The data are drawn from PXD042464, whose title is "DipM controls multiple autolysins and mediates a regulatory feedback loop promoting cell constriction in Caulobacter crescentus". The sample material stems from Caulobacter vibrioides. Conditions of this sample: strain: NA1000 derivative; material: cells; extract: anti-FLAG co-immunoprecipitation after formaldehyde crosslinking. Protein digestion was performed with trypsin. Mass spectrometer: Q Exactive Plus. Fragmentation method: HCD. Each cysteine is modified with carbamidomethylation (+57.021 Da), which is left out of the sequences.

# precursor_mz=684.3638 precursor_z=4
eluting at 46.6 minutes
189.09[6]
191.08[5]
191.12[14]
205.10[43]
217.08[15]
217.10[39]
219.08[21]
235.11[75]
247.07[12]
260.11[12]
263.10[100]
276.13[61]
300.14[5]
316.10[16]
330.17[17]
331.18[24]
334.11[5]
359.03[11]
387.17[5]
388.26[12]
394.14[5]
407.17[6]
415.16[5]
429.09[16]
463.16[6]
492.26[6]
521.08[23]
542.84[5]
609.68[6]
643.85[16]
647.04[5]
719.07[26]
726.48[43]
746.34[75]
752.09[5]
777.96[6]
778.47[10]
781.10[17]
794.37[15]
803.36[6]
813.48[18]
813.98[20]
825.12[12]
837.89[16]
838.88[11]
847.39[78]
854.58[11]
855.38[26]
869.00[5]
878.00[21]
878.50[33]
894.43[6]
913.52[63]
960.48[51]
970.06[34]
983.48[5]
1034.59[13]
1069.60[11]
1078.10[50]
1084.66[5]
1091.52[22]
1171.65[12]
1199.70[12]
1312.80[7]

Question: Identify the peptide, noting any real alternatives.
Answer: {"FDMSVSELAEANKLDTEKPLKLGAK": "near certain"}

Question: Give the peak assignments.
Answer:
- 189.09: SE-CO internal
- 191.08: MS-CO internal
- 217.08: SE internal
- 219.08: MS internal
- 235.11: a2
- 247.07: DM internal
- 263.10: b2
- 316.10: DMS-H2O internal
- 330.17: SEL internal
- 334.11: DMS internal
- 388.26: y4
- 394.14: b3
- 463.16: b4-H2O
- 542.84: y10²⁺
- 647.04: y18³⁺
- 719.07: y20³⁺
- 726.48: y7
- 752.09: y21³⁺
- 777.96: y14²⁺
- 781.10: y22³⁺
- 813.48: y15²⁺
- 854.58: y8
- 869.00: y16-H2O²⁺
- 878.00: y16²⁺
- 878.50: y16²⁺ 13C
- 913.52: y17²⁺
- 970.06: y18²⁺
- 1034.59: y19²⁺
- 1078.10: y20²⁺
- 1084.66: y10
- 1199.70: y11
- 1312.80: y12

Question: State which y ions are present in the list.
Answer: y4, y7, y8, y10, y11, y12, y14, y15, y16, y17, y18, y19, y20, y21 and y22.